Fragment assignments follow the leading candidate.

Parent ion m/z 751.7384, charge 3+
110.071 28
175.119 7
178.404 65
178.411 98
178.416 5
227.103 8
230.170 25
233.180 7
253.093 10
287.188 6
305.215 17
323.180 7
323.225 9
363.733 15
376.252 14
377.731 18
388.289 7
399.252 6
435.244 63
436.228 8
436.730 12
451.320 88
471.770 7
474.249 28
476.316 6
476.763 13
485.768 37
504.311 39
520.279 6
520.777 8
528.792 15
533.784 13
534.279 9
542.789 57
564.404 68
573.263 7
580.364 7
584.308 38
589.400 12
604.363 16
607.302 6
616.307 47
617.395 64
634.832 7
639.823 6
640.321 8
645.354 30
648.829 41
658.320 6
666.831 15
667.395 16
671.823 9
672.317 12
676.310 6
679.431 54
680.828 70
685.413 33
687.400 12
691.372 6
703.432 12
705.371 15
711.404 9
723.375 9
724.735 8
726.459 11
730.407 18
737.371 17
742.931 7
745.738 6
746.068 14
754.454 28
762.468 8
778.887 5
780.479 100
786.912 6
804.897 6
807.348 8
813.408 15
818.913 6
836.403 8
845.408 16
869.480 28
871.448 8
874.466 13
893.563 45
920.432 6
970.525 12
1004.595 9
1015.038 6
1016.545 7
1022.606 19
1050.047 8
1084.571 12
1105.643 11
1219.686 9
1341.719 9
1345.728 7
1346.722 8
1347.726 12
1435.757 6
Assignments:
451.320 → y1 +K[TMTpro]
564.404 → y2 +L
679.431 → y3 +D
780.479 → y4 +T
893.563 → y5 +L
1022.606 → y6 +E
818.913 → y11^2
376.252 → b1 +[TMTpro]-A
504.311 → b2 +Q
617.395 → b3 +L
754.454 → b4 +H
377.731 → b4^2
869.480 → b5 +D
435.244 → b5^2
970.525 → b6 +T
485.768 → b6^2
1084.571 → b7 +N
542.789 → b7^2
616.307 → b8^2 +M[Oxidation]
680.828 → b9^2 +E
737.371 → b10^2 +L
845.408 → b12^2 +TD
762.468 → y4-18
1004.595 → y6-18
1105.643 → y7-64
1219.686 → y8-64
1435.757 → y10-64
786.912 → y11-64^2
476.763 → b6-18^2
533.784 → b7-18^2
534.279 → b7-17^2
607.302 → b8-18^2
671.823 → b9-18^2
672.317 → b9-17^2
778.887 → b11-18^2
836.403 → b12-18^2
476.316 → a2
589.400 → a3
726.459 → a4
730.407 → precursor-64^3
745.738 → precursor-18^3
746.068 → precursor-17^3
253.093 → internal HD
110.071 → imm. H
305.215 → whole tag
Likeliest peptide: [TMTpro]-AQLHDTNM[Oxidation]ELTDLK[TMTpro]
Match confidence: 99%
Precursor error: -1.5 ppm | Bonds covered: 13 of 13 | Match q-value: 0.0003

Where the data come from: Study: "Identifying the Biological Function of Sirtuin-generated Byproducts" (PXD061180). Sampled organism(s): Homo sapiens. Recorded for this sample: strain: HCT116; material: cell lysate; extract: soluble fraction after 48-58 °C heat gradient; multiplexed treatments: water control, O-acetyl-ADP-ribose, ADP-ribose, nicotinamide, NAD, AMP (1 mM each). Proteolysis was carried out with trypsin. Instrument = Orbitrap Fusion Lumos; fragmentation = HCD.